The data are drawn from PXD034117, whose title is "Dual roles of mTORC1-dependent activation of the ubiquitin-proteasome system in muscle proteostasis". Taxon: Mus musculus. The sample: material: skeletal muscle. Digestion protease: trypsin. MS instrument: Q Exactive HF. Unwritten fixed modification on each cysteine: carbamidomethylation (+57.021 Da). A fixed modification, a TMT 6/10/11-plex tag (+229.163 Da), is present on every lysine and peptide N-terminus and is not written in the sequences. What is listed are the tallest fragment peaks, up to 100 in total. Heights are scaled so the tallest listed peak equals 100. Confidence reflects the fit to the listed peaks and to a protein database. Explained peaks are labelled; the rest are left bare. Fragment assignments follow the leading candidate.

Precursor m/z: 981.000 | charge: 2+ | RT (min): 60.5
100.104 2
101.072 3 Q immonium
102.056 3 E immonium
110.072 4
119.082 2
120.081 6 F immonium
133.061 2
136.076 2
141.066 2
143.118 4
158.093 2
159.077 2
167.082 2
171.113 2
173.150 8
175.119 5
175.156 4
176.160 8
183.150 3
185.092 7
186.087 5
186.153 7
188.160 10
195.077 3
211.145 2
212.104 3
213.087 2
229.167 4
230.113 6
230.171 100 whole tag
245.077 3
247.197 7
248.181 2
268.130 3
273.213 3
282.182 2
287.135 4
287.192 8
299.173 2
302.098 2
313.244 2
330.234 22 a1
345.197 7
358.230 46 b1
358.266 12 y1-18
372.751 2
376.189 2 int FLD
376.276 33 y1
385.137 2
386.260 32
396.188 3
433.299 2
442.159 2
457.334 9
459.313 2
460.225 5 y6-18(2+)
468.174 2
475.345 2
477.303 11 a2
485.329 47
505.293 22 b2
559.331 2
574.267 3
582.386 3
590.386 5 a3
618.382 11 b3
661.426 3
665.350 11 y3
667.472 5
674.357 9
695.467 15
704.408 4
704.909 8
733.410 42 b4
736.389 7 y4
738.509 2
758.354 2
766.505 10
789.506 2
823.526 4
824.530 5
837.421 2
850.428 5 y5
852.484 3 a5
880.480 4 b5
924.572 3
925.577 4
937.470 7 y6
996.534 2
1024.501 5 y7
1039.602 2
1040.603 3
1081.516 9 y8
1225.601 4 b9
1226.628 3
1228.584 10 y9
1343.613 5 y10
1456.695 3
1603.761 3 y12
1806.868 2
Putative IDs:
1. QFLDFGSSNACEK: secure, 99%
Backbone bonds with an ion: 11 of 12; Source protein: [Pyruvate dehydrogenase (acetyl-transferring)] kinase isozyme 2, mitochondrial (Pdk2, Q9JK42); Organism: Mus musculus; Order not shown by the fragments: C11-E12